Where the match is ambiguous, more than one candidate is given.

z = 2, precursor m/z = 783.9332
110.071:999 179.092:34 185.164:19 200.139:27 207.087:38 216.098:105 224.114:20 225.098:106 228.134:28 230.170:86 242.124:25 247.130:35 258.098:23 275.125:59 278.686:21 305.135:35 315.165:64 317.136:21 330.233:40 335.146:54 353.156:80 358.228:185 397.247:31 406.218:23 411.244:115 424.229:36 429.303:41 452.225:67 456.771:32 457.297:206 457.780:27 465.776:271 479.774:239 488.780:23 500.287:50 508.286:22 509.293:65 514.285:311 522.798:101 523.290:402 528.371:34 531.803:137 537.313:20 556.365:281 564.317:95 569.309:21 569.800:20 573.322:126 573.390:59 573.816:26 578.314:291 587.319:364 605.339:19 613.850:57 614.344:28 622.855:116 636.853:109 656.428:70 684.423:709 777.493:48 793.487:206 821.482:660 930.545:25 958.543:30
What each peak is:
* 110.07 = immonium H
* 200.14 = VQ-28 internal
* 207.09 = HS-18 internal
* 216.10 = SQ internal
* 225.10 = HS internal
* 228.13 = VQ internal
* 230.17 = whole tag
* 247.13 = HH-28 internal
* 275.13 = HH internal
* 315.17 = SQV internal
* 330.23 = a1
* 335.15 = HSQ-18 internal
* 353.16 = HSQ internal
* 358.23 = b1
* 411.24 = b5^2+
* 429.30 = a2
* 452.23 = HSQV internal
* 457.30 = b2
* 479.77 = b6^2+
* 514.29 = b7-18^2+
* 523.29 = b7^2+
* 528.37 = a3
* 556.37 = b3
* 578.31 = b8-18^2+
* 587.32 = b8^2+
* 636.85 = b9^2+
* 656.43 = a4
* 684.42 = b4
* 793.49 = a5
* 821.48 = b5
* 930.55 = a6
* 958.54 = b6
Call: [+229.1629]-QVVQHHSQVIY (99%)
PTMs: a TMT 6/10/11-plex tag on the N-terminus | Formula: C68[13C]4H112N19[15N]O19 | From protein: Small ribosomal subunit protein eS25 (RpS25, P48588) | Position in protein: 98-108 | Protein's organism: Drosophila melanogaster | Precursor neutral mass: 1565.852 Da | Residues the ladder does not order: I10-Y11

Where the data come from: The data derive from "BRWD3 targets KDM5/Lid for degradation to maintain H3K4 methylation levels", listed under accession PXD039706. Source species: Drosophila melanogaster. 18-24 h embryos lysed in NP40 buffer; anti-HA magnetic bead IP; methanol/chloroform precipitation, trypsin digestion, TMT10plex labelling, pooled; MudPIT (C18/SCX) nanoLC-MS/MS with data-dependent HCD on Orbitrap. Recorded for this sample: material: embryos; time: 18-24 h after egg laying; extract: anti-HA immunoprecipitation; mixed conditions: BRWD3-HA IP and Oregon-R control IP, 3 replicates each. Protein cleavage by trypsin. Mass spectrometer: Orbitrap Fusion. Fragmentation method: HCD.